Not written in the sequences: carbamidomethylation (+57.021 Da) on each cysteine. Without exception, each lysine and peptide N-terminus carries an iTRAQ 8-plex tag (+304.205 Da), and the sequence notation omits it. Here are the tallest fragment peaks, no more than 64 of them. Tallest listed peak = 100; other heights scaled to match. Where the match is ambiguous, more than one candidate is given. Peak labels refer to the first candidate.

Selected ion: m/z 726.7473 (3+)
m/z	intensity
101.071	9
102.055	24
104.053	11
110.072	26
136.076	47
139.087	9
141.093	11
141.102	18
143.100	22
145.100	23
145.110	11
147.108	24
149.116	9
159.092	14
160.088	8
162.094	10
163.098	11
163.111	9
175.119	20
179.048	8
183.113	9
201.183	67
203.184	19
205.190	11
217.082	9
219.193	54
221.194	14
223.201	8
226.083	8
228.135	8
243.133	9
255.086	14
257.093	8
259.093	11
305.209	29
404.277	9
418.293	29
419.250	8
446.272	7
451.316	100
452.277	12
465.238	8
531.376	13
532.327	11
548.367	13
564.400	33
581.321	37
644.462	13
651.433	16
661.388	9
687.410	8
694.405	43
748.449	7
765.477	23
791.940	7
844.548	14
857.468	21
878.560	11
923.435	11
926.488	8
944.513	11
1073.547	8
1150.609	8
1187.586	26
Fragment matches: 451.316 -> y1 +K, 564.400 -> y2 +L, 651.433 -> y3 +S, 765.477 -> y4 +N, 878.560 -> y5 +L, 661.388 -> y9++, 452.277 -> b1 +F, 581.321 -> b2 +E, 694.405 -> b3 +I, 857.468 -> b4 +Y, 944.513 -> b5 +S, 1073.547 -> b6 +E, 1187.586 -> b7 +N, 748.449 -> y4-NH3, 926.488 -> b5-H2O, 102.055 -> immonium E, 136.076 -> immonium Y
Possible identities: {"FEIYSENILNSLK": 0.99}
PTMs: only the fixed ones
Calculated monoisotopic mass: 2177.2193 Da
Precursor mass error: +0.3 ppm
Intensity explained: 39%
Bonds covered: 12 of 12
Protein match: Collagen alpha-6(VI) chain (COL6A6, A6NMZ7)
Residues: 1254-1266
Protein's organism: Homo sapiens
Neutral mass: 2177.220 Da

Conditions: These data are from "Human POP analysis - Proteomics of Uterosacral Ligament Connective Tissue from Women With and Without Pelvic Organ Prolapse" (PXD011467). This sample is of Homo sapiens origin. The sample: material: uterosacral ligament connective tissue. The protein sample was treated with trypsin for digestion. The peptides were measured on Q Exactive.